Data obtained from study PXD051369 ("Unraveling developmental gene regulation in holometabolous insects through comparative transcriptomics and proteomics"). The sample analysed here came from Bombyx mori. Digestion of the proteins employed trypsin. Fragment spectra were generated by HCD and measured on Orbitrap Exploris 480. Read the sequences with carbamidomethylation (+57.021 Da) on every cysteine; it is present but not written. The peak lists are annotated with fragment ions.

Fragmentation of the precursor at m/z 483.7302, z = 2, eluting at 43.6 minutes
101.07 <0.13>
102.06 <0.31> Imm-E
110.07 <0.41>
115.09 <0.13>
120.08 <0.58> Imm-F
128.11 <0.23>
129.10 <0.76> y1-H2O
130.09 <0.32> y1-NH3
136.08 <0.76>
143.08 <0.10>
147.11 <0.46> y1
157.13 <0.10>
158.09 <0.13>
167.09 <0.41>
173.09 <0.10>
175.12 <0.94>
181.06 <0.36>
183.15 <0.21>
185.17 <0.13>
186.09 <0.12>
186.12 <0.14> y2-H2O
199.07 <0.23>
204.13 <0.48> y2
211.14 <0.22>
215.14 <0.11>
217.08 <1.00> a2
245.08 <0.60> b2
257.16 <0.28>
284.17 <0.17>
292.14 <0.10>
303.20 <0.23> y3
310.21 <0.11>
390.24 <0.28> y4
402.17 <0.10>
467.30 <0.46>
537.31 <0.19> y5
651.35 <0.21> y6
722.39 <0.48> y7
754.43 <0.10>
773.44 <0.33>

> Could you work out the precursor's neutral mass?
It is 965.446 Da, since (m/z − 1.00728) × 2 gives that value.

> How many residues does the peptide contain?
The peptide is 9 residues long.

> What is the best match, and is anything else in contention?
DEANFSVGK
Est. probability: 99%
Also possible: n/a